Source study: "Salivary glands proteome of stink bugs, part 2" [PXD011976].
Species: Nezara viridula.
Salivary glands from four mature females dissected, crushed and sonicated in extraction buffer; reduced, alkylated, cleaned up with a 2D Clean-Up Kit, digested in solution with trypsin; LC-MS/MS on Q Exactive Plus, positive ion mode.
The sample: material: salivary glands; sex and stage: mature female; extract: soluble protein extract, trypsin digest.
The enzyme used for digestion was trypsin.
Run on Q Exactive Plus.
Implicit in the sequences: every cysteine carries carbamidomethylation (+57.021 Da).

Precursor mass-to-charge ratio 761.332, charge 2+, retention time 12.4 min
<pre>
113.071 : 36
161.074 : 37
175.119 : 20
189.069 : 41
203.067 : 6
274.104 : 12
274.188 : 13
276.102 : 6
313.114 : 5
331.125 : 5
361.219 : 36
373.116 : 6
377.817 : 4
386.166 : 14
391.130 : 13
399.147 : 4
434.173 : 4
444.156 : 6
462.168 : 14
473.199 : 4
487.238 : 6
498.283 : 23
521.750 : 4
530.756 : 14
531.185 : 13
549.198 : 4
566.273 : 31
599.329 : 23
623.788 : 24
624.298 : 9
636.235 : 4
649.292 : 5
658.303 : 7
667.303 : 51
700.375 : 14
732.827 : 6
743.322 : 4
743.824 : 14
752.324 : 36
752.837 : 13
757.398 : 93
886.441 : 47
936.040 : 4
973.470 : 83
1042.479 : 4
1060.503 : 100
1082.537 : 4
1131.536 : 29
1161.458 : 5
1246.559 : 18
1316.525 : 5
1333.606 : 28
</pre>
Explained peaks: 175.119 is y1; 274.188 is y2; 361.219 is y3; 498.283 is y4; 599.329 is y5; 700.375 is y6; 757.398 is y7; 886.441 is y8; 973.470 is y9; 487.238 is y9^2+; 1060.503 is y10; 530.756 is y10^2+; 1131.536 is y11; 566.273 is y11^2+; 1246.559 is y12; 623.788 is y12^2+; 1333.606 is y13; 667.303 is y13^2+; 732.827 is y14^2+; 189.069 is b2; 276.102 is b3; 391.130 is b4; 462.168 is b5; 549.198 is b6; 636.235 is b7; 1161.458 is b12; 521.750 is y10-H2O^2+; 658.303 is y13-H2O^2+; 373.116 is b4-H2O; 444.156 is b5-H2O; 531.185 is b6-H2O; 161.074 is a2; 434.173 is a5; 752.324 is precursor-H2O^2+; 203.067 is internal SD; 274.104 is internal SDA
Suggested sequence: GMSDASSEGTTHSVR 99%
Matched intensity: 87% | Bond coverage: 14 of 14 | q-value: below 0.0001 | Protein's organism: Nezara viridula | Precursor neutral mass: 1520.649 Da | Residues whose order the peaks leave open: none